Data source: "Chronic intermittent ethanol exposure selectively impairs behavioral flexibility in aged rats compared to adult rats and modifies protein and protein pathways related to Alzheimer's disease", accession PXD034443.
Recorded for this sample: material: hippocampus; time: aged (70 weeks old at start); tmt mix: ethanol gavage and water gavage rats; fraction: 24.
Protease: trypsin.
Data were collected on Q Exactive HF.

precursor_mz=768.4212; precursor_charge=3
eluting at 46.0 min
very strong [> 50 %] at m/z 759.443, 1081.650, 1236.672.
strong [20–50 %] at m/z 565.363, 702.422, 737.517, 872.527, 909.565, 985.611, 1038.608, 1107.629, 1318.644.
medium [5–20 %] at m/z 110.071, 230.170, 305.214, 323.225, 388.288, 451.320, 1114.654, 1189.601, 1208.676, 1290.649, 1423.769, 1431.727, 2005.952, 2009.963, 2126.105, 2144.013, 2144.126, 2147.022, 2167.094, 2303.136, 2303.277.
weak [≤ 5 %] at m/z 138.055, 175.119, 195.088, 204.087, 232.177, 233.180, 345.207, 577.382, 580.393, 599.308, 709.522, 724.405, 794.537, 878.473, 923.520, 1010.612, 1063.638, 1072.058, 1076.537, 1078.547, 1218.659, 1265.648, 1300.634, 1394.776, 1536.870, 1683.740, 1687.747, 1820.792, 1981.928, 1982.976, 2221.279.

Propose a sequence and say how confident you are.
[TMTpro]-K[TMTpro]GDEC[Trioxidation]ELLGHNK[TMTpro], probability 90%

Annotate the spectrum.
110.071 → imm H
195.088 → internal GH
305.214 → tag ion
451.320 → y1
565.363 → y2
702.422 → y3
709.522 → a1
737.517 → b1
759.443 → y4
794.537 → b2
872.527 → y5
909.565 → b3
985.611 → y6
1010.612 → a4
1038.608 → b4
1114.654 → y7
1189.601 → b5
1265.648 → y8
1290.649 → a6
1300.634 → b6-H2O
1318.644 → b6
1431.727 → b7

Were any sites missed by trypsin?
1 (after K1).

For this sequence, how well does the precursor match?
Expected m/z 768.4209; deviation +0.4 ppm.

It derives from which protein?
Elongation factor Tu, mitochondrial (Tufm, P85834), residues 286 to 297.

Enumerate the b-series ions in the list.
b1, b2, b3, b4, b5, b6 and b7.